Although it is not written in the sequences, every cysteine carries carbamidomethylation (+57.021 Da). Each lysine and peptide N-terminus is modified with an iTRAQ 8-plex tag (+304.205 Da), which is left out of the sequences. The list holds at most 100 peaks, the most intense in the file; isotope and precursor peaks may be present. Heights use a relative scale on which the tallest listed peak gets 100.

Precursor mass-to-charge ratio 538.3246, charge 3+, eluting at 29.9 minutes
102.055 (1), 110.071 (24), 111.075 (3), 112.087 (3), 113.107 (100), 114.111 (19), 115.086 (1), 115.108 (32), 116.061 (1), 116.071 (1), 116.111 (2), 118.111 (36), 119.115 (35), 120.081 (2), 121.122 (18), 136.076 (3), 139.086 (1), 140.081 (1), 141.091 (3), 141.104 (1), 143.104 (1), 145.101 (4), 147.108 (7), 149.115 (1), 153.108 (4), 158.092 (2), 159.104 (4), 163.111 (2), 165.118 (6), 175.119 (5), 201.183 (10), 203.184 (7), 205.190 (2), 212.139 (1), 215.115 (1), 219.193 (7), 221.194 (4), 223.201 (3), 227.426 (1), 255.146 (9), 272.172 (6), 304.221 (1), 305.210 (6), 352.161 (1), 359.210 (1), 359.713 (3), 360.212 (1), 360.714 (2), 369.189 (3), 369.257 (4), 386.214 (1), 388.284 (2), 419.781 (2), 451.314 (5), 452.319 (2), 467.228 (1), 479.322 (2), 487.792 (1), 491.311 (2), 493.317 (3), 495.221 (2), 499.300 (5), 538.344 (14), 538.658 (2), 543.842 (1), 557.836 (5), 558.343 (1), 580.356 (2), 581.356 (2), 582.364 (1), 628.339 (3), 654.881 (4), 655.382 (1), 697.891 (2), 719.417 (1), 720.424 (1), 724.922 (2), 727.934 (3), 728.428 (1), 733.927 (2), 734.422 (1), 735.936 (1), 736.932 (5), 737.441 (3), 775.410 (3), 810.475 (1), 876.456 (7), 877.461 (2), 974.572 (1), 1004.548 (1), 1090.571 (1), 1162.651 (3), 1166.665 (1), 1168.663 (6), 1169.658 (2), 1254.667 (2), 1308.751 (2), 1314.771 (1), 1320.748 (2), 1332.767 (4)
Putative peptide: KTFEINPR
ID confidence: very strong, 99%
Other possibilities: none found
PTMs: only the fixed ones
Formula: C59[13C]14H121N19[15N]2O19
Precursor mass error: -2.4 ppm
Explained intensity: 60%
Source protein: Endoplasmin (HSP90B1, A0A452E1J7)
Position in protein: 683-690
Organism: Capra hircus
Observed mass: 1611.952 Da
Identified fragments: 102.055 immonium E, 112.087 immonium R-NH3, 113.107 tag reporter, 114.111 tag reporter, 115.108 tag reporter, 116.111 tag reporter, 118.111 tag reporter, 119.115 tag reporter, 121.122 tag reporter, 158.092 y1-NH3+, 175.119 y1+, 255.146 y2-NH3+, 272.172 y2+, 305.210 intact tag, 369.189 y3-NH3+, 369.257 b1++, 386.214 y3+, 419.781 b2++, 493.317 b3++, 499.300 y4+, 557.836 b4++, 558.343 b4++ iso1, 628.339 y5+, 775.410 y6+, 876.456 y7+, 877.461 y7+ iso1

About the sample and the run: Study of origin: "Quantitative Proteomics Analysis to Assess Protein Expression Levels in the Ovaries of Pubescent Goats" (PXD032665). The sample derives from Capra hircus. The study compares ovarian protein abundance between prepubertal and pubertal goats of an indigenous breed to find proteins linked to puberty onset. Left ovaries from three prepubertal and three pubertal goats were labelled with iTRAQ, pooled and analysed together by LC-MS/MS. Conditions of this sample: strain: Anhui white goat; material: ovary; itraq mix: prepubertal and pubertal ovaries. Protease: trypsin. The instrument in this experiment was Q Exactive HF.